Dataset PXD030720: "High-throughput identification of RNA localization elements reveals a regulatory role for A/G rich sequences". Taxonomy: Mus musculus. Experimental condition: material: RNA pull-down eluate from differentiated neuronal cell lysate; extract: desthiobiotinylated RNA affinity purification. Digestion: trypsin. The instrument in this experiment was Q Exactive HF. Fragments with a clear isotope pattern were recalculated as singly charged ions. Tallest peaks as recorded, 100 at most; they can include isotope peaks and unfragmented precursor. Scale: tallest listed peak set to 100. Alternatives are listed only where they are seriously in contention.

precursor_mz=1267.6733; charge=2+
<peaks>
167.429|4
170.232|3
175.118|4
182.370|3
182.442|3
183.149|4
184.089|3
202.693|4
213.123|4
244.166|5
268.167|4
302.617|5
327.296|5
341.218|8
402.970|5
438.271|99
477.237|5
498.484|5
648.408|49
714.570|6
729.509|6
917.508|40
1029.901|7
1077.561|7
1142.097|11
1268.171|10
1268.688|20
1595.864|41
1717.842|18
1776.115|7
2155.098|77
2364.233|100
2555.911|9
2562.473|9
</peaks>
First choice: GIPLPTGDTSPEPELLPGDPLPPPK
Confidence in the match: 0.90
Also possible: nothing close
Mods: none; Theoretical neutral mass: 2533.3316 Da; Error: +0.2 ppm; Bonds covered: 9 of 24; Source protein: Eukaryotic translation initiation factor 3 subunit G (Eif3g, Q9Z1D1); Position in protein: 33-57; Organism: Mus musculus; Neutral mass: 2533.332 Da
Assigned peaks:
244.166 → y2
341.218 → y3
438.271 → y4
648.408 → y6
917.508 → y9
1595.864 → y15
1077.561 → y21^2
2364.233 → y23
268.167 → b3